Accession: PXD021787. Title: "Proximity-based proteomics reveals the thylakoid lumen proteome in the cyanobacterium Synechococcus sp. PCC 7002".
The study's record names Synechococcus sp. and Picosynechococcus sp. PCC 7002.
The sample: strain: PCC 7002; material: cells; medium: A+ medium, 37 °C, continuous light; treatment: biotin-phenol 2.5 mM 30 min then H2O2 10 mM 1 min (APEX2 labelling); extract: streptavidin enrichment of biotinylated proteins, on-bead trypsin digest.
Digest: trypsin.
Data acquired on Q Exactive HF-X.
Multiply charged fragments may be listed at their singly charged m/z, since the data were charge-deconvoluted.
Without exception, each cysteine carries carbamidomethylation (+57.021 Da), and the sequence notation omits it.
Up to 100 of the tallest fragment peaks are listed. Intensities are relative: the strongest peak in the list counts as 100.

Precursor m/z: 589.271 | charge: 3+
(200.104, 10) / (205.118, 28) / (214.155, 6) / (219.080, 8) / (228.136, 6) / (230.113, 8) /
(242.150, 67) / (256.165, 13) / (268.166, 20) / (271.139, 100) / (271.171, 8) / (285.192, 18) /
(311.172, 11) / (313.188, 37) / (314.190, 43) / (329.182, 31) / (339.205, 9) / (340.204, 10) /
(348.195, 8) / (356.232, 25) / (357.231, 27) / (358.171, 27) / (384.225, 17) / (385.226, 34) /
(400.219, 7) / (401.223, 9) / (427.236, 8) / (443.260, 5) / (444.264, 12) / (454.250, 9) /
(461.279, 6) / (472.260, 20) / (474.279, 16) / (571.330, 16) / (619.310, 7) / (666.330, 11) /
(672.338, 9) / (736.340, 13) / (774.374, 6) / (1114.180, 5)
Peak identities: 619.310 y5 | 666.330 y11^2 | 774.374 y13^2 +TD | 219.080 b2 +AM(+15.99)
What it could be: {"AM(+15.99)TDGEREQISLEDR": "weak"}
Observed mass: 1764.791 Da